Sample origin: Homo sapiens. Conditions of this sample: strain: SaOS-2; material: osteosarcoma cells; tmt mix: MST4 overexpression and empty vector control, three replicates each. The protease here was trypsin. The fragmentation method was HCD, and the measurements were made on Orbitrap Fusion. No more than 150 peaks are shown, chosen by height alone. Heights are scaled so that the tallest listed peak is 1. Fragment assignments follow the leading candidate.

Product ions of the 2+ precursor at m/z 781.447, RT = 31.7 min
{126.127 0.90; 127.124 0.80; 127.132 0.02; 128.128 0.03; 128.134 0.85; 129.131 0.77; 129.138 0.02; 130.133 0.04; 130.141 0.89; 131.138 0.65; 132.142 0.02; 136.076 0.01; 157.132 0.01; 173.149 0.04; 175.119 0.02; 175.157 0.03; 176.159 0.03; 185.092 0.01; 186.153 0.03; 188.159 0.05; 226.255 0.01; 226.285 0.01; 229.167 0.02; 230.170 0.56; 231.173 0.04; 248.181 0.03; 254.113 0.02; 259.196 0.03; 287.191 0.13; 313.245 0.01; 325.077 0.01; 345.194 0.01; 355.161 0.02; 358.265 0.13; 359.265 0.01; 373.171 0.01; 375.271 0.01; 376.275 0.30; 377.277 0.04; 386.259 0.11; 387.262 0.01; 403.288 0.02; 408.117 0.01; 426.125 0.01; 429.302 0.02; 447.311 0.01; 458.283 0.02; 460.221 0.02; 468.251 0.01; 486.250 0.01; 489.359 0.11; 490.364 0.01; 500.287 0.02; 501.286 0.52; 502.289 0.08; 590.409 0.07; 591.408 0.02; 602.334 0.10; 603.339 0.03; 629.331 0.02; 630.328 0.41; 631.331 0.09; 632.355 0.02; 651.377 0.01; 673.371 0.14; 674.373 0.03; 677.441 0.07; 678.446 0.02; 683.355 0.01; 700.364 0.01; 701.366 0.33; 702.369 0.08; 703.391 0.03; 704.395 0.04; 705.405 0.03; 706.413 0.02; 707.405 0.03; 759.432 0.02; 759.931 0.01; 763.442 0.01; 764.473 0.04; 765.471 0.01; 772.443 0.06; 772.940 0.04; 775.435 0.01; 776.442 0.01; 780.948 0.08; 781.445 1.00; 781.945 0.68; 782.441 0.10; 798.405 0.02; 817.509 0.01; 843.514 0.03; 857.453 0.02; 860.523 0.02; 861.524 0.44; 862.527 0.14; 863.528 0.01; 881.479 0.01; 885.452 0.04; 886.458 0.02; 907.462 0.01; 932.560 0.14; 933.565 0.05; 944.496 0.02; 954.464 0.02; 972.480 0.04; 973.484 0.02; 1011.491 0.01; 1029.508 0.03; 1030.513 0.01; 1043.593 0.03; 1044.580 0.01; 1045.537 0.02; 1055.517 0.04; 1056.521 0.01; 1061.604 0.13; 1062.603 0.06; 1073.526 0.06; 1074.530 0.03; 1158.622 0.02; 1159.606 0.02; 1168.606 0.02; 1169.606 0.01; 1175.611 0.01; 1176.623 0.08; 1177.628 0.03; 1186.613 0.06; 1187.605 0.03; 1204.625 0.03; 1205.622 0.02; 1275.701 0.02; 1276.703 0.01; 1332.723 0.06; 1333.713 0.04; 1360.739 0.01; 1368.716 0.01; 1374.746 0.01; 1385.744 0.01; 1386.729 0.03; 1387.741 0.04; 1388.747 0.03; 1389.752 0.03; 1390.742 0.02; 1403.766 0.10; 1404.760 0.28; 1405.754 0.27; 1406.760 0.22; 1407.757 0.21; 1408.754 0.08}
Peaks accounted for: 376.28 y1 +K[TMT6plex] | 489.36 y2 +L | 590.41 y3 +T | 677.44 y4 +S | 764.47 y5 +S | 861.52 y6 +P | 932.56 y7 +A | 1061.60 y8 +E | 1176.62 y9 +D | 1275.70 y10 +V | 287.19 b1 +[TMT6plex]-G | 386.26 b2 +V | 501.29 b3 +D | 630.33 b4 +E | 701.37 b5 +A | 885.45 b7 +PS | 972.48 b8 +S | 1073.53 b9 +T | 1186.61 b10 +L | 843.51 y6-H2O | 1043.59 y8-H2O | 1044.58 y8-NH3 | 1158.62 y9-H2O | 1159.61 y9-NH3 | 683.36 b5-H2O | 954.46 b8-H2O | 1055.52 b9-H2O | 1168.61 b10-H2O | 259.20 a1 | 358.27 a2 | 602.33 a4 | 673.37 a5 | 857.45 a7 | 1045.54 a9 | 772.44 prec-H2O++ | 781.45 prec++ | 185.09 internal-PS | 373.17 internal-PSST | 230.17 whole tag | 126.13 tag reporter | 127.12 tag reporter | 127.13 tag reporter | 128.13 tag reporter | 128.13 tag reporter | 129.13 tag reporter | 129.14 tag reporter | 130.13 tag reporter | 130.14 tag reporter | 131.14 tag reporter | 132.14 tag reporter 13C | 231.17 whole tag 13C | 359.27 a2 13C | 377.28 y1 13C | 387.26 b2 13C | 490.36 y2 13C | 502.29 b3 13C | 591.41 y3 13C | 603.34 a4 13C | 631.33 b4 13C | 674.37 a5 13C | 678.45 y4 13C | 702.37 b5 13C | 765.47 y5 13C | 772.94 prec-H2O++ 13C | 781.95 prec++ 13C | 782.44 prec++ 13C2 | 862.53 y6 13C | 863.53 y6 13C2 | 886.46 b7 13C | 933.57 y7 13C | 973.48 b8 13C | 1056.52 b9-H2O 13C | 1062.60 y8 13C | 1074.53 b9 13C | 1169.61 b10-H2O 13C | 1177.63 y9 13C | 1276.70 y10 13C
Putative IDs:
1. [TMT6plex]-GVDEAPSSTLK[TMT6plex] (99%)
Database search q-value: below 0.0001; Protein: Helicase SRCAP (SRCAP, Q6ZRS2); Protein's organism: Homo sapiens; Residues the ladder does not order: none